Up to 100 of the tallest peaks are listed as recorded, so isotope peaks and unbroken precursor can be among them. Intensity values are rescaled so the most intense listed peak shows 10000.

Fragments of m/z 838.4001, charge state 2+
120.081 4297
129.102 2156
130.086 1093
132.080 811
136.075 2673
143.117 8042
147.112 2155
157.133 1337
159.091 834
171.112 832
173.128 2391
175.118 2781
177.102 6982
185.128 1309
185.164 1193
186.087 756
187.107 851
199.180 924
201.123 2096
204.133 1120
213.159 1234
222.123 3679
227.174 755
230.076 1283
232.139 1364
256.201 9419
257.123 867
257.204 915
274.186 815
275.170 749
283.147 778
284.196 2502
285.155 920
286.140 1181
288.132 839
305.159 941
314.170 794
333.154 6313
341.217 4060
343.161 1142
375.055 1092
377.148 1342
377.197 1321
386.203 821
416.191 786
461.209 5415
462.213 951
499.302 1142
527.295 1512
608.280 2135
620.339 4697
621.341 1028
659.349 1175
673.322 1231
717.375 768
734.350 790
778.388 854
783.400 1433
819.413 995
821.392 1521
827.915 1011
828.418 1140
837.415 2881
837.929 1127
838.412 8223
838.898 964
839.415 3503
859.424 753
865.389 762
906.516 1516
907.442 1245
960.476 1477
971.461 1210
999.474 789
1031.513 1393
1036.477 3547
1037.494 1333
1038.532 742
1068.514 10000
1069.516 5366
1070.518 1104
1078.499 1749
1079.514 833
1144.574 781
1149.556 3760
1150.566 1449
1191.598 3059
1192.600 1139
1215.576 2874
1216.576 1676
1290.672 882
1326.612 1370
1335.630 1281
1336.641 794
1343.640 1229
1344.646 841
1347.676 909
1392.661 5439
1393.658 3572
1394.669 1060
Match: [+57.0215]-FQQFPGMYPTFAGK - fair, 70%; alternatively other - speculative, 30%
Observed mass: 1674.786 Da
Assigned peaks: y1 at 147.112; y2 at 204.133; y3 at 275.170; y6 at 620.339; y7 at 783.400; y9 at 971.461; y10 at 1068.514; y11 at 1215.576; y12 at 1343.640; b2 at 333.154; b3 at 461.209; b4 at 608.280; y1-H2O at 129.102; y1-NH3 at 130.086; y2-NH3 at 187.107; y12-NH3 at 1326.612; a1 at 177.102; a2 at 305.159; Imm-F at 120.081; Imm-Y at 136.075; b3 M+1 at 462.213; y6 M+1 at 621.341; y10 M+1 at 1069.516; y10 M+2 at 1070.518; y11 M+1 at 1216.576; y12 M+1 at 1344.646

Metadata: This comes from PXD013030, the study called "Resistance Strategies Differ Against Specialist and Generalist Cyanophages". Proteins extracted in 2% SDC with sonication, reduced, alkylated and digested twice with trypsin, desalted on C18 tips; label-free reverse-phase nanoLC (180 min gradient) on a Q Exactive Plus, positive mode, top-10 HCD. Recorded for this sample: organism: Synechococcus; treatment: cyanophage infection. The peptides come from proteins digested with trypsin. Fragmentation by HCD.